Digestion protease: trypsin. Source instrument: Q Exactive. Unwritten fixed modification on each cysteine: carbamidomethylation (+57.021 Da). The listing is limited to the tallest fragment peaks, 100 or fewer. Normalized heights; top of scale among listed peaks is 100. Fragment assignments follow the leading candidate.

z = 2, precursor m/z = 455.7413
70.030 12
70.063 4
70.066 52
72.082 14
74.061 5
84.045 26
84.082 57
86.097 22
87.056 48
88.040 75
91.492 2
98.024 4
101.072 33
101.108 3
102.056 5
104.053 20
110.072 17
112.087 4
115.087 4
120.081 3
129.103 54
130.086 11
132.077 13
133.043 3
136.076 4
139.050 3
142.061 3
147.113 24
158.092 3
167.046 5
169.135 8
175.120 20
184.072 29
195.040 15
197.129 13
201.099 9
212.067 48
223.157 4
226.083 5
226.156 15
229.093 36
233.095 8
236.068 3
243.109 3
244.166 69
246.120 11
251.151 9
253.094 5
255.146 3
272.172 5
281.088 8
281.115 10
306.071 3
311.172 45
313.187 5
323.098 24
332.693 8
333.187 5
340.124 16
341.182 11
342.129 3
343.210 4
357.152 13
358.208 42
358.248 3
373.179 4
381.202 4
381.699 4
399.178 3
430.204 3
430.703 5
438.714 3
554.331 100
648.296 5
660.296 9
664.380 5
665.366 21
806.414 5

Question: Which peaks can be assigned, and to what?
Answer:
y1 +K: 147.113
y2 +P: 244.166
y3 +N: 358.208
y5 +PV: 554.331
b2 +NN: 229.093
b3 +Q: 357.152
y1-H2O: 129.103
y1-NH3: 130.086
y2-H2O: 226.156
y3-NH3: 341.182
y6-NH3: 665.366
y6-NH3^2+: 333.187
b2-NH3: 212.067
b3-NH3: 340.124
a1: 87.056
a2: 201.099
PV-CO internal: 169.135
PV internal: 197.129
NQ internal: 243.109
PVN internal: 311.172
imm. P: 70.066
imm. V: 72.082
imm. Q-NH3: 84.045
imm. K-NH3: 84.082
imm. Q: 101.072
imm. K: 101.108

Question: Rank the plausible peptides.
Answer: {"NNQPVNPK": "firm"}

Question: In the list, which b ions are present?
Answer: b2 and b3.